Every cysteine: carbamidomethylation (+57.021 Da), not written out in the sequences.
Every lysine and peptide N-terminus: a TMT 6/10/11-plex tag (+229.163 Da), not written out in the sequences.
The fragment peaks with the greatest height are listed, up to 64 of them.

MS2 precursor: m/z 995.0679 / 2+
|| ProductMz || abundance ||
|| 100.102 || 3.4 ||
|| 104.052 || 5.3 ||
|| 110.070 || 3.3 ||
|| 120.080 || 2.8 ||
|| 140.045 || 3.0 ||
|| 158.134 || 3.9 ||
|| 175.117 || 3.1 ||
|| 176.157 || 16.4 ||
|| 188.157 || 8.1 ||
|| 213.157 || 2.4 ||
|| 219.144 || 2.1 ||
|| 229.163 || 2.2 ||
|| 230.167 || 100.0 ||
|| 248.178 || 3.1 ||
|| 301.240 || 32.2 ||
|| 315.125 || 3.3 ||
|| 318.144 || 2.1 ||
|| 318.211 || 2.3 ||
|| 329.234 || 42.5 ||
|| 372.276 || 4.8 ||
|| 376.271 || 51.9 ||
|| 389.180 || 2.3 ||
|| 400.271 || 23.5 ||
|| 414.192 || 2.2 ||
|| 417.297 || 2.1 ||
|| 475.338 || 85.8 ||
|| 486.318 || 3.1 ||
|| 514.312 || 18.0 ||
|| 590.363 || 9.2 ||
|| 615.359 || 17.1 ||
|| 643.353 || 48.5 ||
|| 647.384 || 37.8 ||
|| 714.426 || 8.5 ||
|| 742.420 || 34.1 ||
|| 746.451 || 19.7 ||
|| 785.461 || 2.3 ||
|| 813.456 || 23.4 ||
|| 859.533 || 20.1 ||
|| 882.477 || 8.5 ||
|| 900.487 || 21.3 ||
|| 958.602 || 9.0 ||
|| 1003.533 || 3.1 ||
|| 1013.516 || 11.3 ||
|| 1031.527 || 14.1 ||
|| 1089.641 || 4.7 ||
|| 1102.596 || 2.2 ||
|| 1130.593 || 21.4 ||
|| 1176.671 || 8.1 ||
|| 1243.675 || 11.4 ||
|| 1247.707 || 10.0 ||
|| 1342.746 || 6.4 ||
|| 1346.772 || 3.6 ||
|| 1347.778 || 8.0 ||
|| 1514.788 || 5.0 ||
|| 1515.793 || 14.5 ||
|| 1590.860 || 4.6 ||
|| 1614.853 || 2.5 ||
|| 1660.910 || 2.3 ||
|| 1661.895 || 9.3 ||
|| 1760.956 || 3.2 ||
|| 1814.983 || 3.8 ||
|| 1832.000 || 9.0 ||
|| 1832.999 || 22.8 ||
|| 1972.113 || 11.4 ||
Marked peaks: 376.271 = y1; 475.338 = y2; 590.363 = y3; 647.384 = y4; 746.451 = y5; 859.533 = y6; 958.602 = y7; 1089.641 = y8; 1176.671 = y9; 1247.707 = y10; 1346.772 = y11; 329.234 = b1; 400.271 = b2; 514.312 = b3; 643.353 = b4; 742.420 = b5; 813.456 = b6; 900.487 = b7; 1031.527 = b8; 1130.593 = b9; 1243.675 = b10; 1342.746 = b11; 1514.788 = b13; 882.477 = b7-18; 1013.516 = b8-18; 301.240 = a1; 372.276 = a2; 486.318 = a3; 615.359 = a4; 714.426 = a5; 785.461 = a6; 1003.533 = a8; 1102.596 = a9; 213.157 = internal VL; 315.125 = internal ANE; 318.144 = internal SMV; 389.180 = internal VASM; 414.192 = internal ANEV; 104.052 = imm(M); 230.167 = tag ion
What it could be:
1. VANEVASMVLVGDVK	0.99
Mods: only the fixed ones; Formula: C82[13C]8H155N19[15N]2O26S; Theoretical neutral mass: 1988.1382 Da; Bond coverage: 14 of 14; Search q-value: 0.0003; From protein: ribose-phosphate diphosphokinase (NEMVEDRAFT_v1g180130, A7RNC7); Position in protein: 198-212; Protein's organism: Nematostella vectensis; Order not shown by the fragments: none

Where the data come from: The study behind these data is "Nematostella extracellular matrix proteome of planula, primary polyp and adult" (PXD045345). The biological material was derived from Nematostella vectensis. The proteins underwent trypsin digestion. The spectra were recorded on Q Exactive.